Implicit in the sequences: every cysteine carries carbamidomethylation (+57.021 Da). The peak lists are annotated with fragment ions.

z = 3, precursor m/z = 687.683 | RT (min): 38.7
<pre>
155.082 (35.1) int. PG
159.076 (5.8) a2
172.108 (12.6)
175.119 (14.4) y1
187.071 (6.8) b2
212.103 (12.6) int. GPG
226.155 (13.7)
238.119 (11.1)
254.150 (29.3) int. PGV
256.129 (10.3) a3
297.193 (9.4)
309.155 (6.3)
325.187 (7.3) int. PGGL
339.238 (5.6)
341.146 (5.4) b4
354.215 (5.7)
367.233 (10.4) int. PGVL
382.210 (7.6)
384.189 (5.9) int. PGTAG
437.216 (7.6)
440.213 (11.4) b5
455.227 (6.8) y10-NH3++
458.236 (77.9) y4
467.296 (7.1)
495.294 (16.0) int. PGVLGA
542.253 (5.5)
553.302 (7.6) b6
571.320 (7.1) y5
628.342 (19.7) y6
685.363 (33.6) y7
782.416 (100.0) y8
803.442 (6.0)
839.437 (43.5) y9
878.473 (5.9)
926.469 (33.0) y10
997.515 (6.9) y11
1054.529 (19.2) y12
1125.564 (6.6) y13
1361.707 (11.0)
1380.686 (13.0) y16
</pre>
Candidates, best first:
1. GEPGVLGAPGTAGASGPGGLPGER (confident, 99%)
PTMs: none | Molecular formula: C87H141N27O31 | Matched intensity: 83% | Bond coverage: 16 of 23 | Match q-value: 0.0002

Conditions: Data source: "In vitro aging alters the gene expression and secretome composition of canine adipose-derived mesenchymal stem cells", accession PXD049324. Organism: Canis lupus familiaris. The study asks how in vitro aging (serial passaging) of canine adipose-derived mesenchymal stem cells changes their gene expression and secretome. Conditioned serum-free medium was collected from cells of six donors at passages 3 and 6 and analysed by LC-MS/MS proteomics. Conditions of this sample: strain: adipose-derived mesenchymal stem cells; material: secretome (conditioned culture medium); health: healthy donor; medium: serum-free DMEM low glucose, 48 h; extract: TCA/deoxycholate protein precipitation, trypsin digest. Enzyme: trypsin. Measurements were performed with Q Exactive Plus as the instrument.